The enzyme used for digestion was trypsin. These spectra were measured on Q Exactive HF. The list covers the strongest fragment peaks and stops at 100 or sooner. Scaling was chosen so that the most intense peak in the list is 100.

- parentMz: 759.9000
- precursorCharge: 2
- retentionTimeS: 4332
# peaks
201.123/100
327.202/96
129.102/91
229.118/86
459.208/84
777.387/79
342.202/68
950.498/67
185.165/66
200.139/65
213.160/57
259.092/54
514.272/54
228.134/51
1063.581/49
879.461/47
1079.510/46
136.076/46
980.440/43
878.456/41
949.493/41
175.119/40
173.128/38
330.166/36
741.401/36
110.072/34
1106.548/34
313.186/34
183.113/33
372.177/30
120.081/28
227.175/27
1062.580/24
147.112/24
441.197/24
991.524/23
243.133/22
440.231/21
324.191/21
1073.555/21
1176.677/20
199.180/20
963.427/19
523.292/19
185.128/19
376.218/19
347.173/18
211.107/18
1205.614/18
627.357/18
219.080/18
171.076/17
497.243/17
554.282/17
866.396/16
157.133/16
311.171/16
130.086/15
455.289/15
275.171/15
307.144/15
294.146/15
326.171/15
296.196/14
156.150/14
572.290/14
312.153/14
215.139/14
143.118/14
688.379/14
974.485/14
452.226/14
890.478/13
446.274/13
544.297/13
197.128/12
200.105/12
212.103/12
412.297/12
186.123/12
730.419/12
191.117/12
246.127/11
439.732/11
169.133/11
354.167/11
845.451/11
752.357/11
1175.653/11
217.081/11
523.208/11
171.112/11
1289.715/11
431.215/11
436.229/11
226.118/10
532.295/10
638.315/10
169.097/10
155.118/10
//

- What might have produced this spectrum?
  VLNIVNNNDFTGAK (confidence 0.99)

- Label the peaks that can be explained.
  120.081 -> Imm-F, 129.102 -> y(1)-H2O+, 130.086 -> y(1)-NH3+, 147.112 -> y(1)+, 185.165 -> a(2)+, 200.139 -> y(2)-H2O+, 201.123 -> y(2)-NH3+, 213.160 -> b(2)+, 275.171 -> y(3)+, 327.202 -> b(3)+, 376.218 -> y(4)+, 523.292 -> y(5)+, 638.315 -> y(6)+, 752.357 -> y(7)+, 866.396 -> y(8)+, 980.440 -> y(9)+, 1079.510 -> y(10)+
Probable second peptide in the scan: EVLLLAHNLPQNR, charge 2, m/z 758.93; its peaks: 175.119 -> y(1)+, 229.118 -> b(2)+, 342.202 -> b(3)+, 455.289 -> b(4)+, 514.272 -> y(4)+, 627.357 -> y(5)+, 741.401 -> y(6)+, 878.456 -> y(7)+, 949.493 -> y(8)+, 1062.580 -> y(9)+